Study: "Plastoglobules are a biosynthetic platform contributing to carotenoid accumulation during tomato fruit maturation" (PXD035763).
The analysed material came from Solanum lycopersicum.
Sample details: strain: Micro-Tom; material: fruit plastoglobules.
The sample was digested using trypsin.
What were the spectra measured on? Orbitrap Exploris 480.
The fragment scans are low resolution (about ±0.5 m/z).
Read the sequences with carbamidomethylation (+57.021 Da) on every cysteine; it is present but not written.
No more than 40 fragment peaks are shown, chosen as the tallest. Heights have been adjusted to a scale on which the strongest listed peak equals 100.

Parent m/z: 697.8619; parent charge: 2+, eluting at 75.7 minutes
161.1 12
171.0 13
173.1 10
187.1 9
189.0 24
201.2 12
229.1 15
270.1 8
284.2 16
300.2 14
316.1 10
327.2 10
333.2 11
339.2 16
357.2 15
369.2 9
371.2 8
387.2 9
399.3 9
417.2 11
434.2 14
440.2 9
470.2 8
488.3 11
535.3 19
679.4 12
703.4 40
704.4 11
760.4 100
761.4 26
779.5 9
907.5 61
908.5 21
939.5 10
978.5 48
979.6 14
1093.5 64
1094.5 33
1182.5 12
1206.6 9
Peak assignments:
a2+: 161.1
b2-H2O+: 171.0
b2+: 189.0
y2-NH3+: 229.1
b3-H2O+: 284.2
y3-NH3+: 316.1
y3+: 333.2
b4-H2O+: 399.3
b4+: 417.2
y4+: 434.2
b5-H2O+: 470.2
b5+: 488.3
y5+: 535.3
y7+: 703.4
y7+ 13C: 704.4
y8+: 760.4
y8+ 13C: 761.4
y9+: 907.5
y9+ 13C: 908.5
y10+: 978.5
y10+ 13C: 979.6
y11+: 1093.5
y11+ 13C: 1094.5
y12+: 1206.6
Candidate peptides:
* TSIDAFGPATTSVK (99%)
Chemical formula: C61H99N15O22; Calculated monoisotopic mass: 1393.7089 Da; Explained intensity: 78%; Backbone bonds with an ion: 9 of 13; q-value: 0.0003; From protein: AIG1-type G domain-containing protein (A0A3Q7J1E9); Protein positions: 159-172; Taxon: Solanum lycopersicum